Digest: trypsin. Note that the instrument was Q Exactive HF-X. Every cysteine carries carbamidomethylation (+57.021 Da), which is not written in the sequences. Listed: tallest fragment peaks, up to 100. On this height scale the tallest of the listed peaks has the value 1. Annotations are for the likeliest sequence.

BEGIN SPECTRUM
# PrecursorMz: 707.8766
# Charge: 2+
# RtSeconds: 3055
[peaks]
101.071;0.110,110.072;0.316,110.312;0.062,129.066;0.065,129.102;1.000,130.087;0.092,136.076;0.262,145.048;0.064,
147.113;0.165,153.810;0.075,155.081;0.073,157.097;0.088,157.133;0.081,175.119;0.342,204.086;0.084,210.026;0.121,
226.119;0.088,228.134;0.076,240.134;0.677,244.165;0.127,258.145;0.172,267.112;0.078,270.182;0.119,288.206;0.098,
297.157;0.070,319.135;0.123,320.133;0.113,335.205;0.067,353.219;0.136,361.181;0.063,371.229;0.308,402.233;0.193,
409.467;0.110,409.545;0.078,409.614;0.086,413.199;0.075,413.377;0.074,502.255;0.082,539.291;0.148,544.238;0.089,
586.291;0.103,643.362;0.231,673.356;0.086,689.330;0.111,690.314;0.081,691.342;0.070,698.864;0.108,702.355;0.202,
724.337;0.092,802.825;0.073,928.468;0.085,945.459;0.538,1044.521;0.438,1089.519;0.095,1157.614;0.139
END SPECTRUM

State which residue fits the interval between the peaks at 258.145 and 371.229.
It works out to 113.084, which fits leucine or isoleucine (L/I) (residue mass 113.084).

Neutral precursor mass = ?
Evaluating 2 × (m/z − 1.00728) gives 1413.739 Da.

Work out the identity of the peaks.
y1 +K 147.113, y2 +P 244.165, y4 +TG 402.233, y5 +H 539.291, y6 +Y 702.355, y8 +GW 945.459, y9 +V 1044.521, y10 +I 1157.614, y11++ +K 643.362, b2 +EK 258.145, b3 +I 371.229, b10++ 586.291, y1-H2O 129.102, y1-NH3 130.087, b2-H2O 240.134, b3-H2O 353.219, precursor-H2O++ 698.864, internal-GP 155.081, internal-VG 157.097, internal-IVG 270.182, Imm-H 110.072, Imm-Y 136.076

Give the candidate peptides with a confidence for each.
EKIVGWYHTGPK
Estimated confidence: 99%
Runners-up: n/a